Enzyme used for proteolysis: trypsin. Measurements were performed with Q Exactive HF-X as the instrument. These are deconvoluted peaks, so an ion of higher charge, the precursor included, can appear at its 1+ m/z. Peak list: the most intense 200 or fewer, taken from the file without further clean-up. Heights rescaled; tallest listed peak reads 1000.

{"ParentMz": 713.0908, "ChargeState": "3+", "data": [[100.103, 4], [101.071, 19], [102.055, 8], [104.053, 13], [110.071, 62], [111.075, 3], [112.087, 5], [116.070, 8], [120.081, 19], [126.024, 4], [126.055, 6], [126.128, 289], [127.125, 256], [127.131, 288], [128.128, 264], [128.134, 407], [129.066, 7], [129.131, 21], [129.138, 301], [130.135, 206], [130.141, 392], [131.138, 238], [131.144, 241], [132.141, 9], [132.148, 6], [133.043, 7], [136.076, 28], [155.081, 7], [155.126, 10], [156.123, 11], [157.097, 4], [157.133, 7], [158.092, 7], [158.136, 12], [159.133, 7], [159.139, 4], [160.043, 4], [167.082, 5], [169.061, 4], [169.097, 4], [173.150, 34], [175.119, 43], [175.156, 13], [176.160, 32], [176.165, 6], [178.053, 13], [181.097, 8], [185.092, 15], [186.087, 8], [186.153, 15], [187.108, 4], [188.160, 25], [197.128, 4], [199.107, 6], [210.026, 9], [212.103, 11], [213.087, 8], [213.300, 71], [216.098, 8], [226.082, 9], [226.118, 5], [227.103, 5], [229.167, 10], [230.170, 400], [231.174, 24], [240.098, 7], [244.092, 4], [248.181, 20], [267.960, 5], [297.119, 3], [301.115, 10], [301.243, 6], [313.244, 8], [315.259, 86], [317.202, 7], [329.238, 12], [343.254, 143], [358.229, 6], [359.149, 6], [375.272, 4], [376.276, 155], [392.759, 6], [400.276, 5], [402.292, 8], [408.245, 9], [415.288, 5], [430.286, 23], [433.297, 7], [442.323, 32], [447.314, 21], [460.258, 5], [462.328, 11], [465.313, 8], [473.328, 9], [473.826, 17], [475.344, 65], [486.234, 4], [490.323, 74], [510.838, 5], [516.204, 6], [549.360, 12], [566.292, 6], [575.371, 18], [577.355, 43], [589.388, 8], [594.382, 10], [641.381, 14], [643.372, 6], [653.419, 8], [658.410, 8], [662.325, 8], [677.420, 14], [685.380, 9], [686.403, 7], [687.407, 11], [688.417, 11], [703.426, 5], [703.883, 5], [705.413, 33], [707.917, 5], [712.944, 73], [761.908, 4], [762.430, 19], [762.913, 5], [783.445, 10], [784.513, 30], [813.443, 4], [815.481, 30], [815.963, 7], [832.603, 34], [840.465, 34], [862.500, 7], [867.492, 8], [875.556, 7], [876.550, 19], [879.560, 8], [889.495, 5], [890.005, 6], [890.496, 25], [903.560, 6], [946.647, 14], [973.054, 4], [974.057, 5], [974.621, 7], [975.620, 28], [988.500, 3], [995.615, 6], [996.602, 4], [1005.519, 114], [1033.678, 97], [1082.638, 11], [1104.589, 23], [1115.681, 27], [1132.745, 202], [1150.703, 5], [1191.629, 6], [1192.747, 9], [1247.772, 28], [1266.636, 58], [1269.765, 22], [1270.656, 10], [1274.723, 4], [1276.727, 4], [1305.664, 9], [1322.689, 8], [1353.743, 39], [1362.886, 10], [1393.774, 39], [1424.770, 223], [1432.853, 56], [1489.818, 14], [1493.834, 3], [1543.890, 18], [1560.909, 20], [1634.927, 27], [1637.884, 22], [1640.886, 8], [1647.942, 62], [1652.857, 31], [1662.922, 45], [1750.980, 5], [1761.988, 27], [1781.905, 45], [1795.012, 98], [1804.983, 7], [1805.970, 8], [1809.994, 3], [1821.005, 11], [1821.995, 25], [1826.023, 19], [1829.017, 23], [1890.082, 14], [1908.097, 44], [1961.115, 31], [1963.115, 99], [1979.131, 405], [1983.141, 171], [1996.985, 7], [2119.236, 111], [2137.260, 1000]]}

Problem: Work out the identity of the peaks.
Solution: y1 +K(tmt) at 376.276, y2 +V at 475.344, y3 +K(tmt) at 832.603, y4 +N at 946.647, y4^2+ at 473.826, y5 +S at 1033.678, y6 +V at 1132.745, y7 +D at 1247.772, y8^2+ +Q at 688.417, y9 +G at 1432.853, y10 +Q at 1560.909, y11 +S at 1647.942, y12 +F at 1795.012, b1 +(tmt)-L at 343.254, b2 +F at 490.323, b3 +S at 577.355, b4 +Q at 705.413, b5 +G at 762.430, b6 +Q at 890.496, b7 +D at 1005.519, b8 +V at 1104.589, b9 +S at 1191.629, b10 +N at 1305.664, b11 +K(tmt) at 1662.922, b12 +V at 1761.988, y4-NH3^2+ at 465.313, y10-NH3 at 1543.890, y11-NH3^2+ at 815.963, y12-NH3^2+ at 889.495, b4-H2O at 687.407, b7-NH3 at 988.500, a1 at 315.259, a2 at 462.328, a3 at 549.360, a4 at 677.420, a6 at 862.500, a11 at 1634.927, precursor at 2137.260, internal GQD at 301.115, internal VSNK(tmt) at 658.410, Imm-Q at 101.071, Imm-F at 120.081, tag ion at 230.170, tag reporter at 126.128, tag reporter at 127.125, tag reporter at 127.131, tag reporter at 128.128, tag reporter at 128.134, tag reporter at 129.131, tag reporter at 129.138, tag reporter at 130.135, tag reporter at 130.141, tag reporter at 131.138, tag reporter at 131.144, tag reporter iso1 at 132.141, tag reporter iso1 at 132.148, tag ion iso1 at 231.174, y12-NH3^2+ iso1 at 890.005

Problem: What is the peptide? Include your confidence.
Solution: (tmt)-LFSQGQDVSNK(tmt)VK(tmt)
Probability correct: 99%